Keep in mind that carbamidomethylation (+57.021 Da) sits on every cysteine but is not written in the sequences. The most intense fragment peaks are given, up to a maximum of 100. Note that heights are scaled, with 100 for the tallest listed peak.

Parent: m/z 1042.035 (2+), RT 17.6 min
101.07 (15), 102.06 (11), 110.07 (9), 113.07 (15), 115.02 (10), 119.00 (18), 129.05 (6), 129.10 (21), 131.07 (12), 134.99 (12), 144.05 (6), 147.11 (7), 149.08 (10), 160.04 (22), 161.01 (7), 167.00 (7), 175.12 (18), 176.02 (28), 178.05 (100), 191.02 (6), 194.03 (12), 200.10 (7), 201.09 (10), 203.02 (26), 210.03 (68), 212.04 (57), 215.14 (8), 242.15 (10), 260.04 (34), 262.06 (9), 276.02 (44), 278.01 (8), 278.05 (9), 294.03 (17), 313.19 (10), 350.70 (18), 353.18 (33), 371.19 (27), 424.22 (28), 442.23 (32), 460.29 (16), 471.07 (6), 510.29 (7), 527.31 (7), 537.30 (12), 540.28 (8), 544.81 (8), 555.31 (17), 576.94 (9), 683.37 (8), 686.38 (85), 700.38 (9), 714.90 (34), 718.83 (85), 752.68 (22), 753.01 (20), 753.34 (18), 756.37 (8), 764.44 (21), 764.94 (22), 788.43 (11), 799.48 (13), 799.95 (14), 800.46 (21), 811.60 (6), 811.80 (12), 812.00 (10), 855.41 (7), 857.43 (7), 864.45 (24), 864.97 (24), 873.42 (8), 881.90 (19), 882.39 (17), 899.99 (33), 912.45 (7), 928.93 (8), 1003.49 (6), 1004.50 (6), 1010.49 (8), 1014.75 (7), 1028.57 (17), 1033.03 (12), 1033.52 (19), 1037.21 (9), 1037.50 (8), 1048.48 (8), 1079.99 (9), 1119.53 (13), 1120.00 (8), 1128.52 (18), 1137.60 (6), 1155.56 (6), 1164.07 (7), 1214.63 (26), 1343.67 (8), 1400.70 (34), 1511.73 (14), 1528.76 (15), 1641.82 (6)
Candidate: ELQALQGEGETQLPEGQKK
Match probability: 0.99
Modified residues: none
Calculated mass: 2082.0593 Da
Protein: Unconventional myosin-VIIa (Myo7a, P97479)
Protein positions: 1086-1104
Neutral mass: 2082.055 Da
Order not shown by the fragments: E1-Q3, G9-E10, T11-L13, P14-E15, G16-K18
Annotation: 686.38: y6 | 1400.70: y13 | 353.18: b3-H2O | 442.23: b4 | 424.22: b4-H2O | 371.19: b3 | 1214.63: y11 | 129.10: y1-H2O | 1033.52: precursor-NH3(2+) | 555.31: b5 | 1028.57: y9 | 460.29: y4 | 101.07: imm. Q | 1528.76: y14 | 1511.73: y14-NH3 | 1033.03: precursor-H2O(2+) | 537.30: b5-H2O | 102.06: a1 | 313.19: int LQA | 1037.50: b10-H2O | 540.28: int PEGQK | 756.37: y14-NH3(2+) | 683.37: b6 | 215.14: a2 | 1343.67: y12 | 147.11: y1 | 912.45: y17-NH3(2+) | 1641.82: y15

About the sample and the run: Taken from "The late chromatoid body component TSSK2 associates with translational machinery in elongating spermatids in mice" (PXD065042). Organism: Mus musculus. The peptides result from digestion with trypsin. Data were collected with HCD fragmentation on Q Exactive HF.